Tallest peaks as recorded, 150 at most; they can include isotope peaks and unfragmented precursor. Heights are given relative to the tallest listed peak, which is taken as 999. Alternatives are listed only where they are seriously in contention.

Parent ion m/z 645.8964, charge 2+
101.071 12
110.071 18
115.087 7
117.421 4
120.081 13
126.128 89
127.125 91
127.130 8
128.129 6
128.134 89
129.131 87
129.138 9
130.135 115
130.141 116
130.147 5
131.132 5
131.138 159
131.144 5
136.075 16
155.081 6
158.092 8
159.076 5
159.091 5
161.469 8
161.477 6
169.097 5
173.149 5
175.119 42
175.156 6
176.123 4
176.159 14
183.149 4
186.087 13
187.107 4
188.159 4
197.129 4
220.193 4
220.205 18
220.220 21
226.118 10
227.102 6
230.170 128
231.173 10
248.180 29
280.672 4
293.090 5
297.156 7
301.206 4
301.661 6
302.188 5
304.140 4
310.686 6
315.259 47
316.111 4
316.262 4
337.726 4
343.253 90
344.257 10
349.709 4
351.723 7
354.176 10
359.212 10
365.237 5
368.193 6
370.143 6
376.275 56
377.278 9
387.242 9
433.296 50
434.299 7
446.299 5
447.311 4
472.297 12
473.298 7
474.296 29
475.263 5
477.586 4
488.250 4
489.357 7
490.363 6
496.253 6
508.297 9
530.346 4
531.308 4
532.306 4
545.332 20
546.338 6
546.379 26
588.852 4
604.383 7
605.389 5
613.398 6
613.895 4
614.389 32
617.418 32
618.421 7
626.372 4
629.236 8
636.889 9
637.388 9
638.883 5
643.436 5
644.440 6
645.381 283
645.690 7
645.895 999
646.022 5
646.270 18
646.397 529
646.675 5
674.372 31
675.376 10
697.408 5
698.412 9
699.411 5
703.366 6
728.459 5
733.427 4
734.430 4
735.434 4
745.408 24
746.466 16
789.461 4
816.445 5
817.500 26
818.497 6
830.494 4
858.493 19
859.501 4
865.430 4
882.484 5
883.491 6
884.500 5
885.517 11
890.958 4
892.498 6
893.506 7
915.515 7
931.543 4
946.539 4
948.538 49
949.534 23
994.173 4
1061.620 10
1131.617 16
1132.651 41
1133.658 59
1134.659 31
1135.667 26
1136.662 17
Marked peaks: 376.275 = y1 | 433.296 = y2 | 546.379 = y3 | 617.418 = y4 | 746.466 = y5 | 817.500 = y6 | 948.538 = y7 | 343.253 = b1 | 474.296 = b2 | 545.332 = b3 | 674.372 = b4 | 745.408 = b5 | 858.493 = b6 | 915.515 = b7 | 315.259 = a1 | 446.299 = a2 | 830.494 = a6 | 636.889 = prec-H2O^2 | 645.895 = prec^2 | 230.170 = whole tag | 126.128 = reporter | 127.125 = reporter | 127.130 = reporter | 128.129 = reporter | 128.134 = reporter | 129.131 = reporter | 129.138 = reporter | 130.135 = reporter | 130.141 = reporter | 130.147 = reporter | 131.132 = reporter | 131.138 = reporter | 131.144 = reporter | 231.173 = whole tag+i | 316.262 = a1+i | 344.257 = b1+i | 377.278 = y1+i | 434.299 = y2+i | 546.338 = b3+i | 618.421 = y4+i | 637.388 = prec-H2O^2+i | 646.397 = prec^2+i | 675.376 = b4+i | 818.497 = y6+i | 859.501 = b6+i | 949.534 = y7+i
Rank 1: (tmt)-IMAEALGK(tmt), 99%
Elemental formula: C52[13C]8H105N11[15N]2O15S | Theoretical neutral mass: 1289.7783 Da | Explained intensity: 72% | Bonds covered: 7 of 7

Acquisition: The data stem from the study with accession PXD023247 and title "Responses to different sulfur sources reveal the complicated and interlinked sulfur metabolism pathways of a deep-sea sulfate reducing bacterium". Sample organism: Oceanidesulfovibrio marinus. Sample conditions: run type: fraction series; strain: CS1; material: cells. Protein digestion was performed with trypsin. Instrument: Q Exactive Plus; fragmentation: HCD.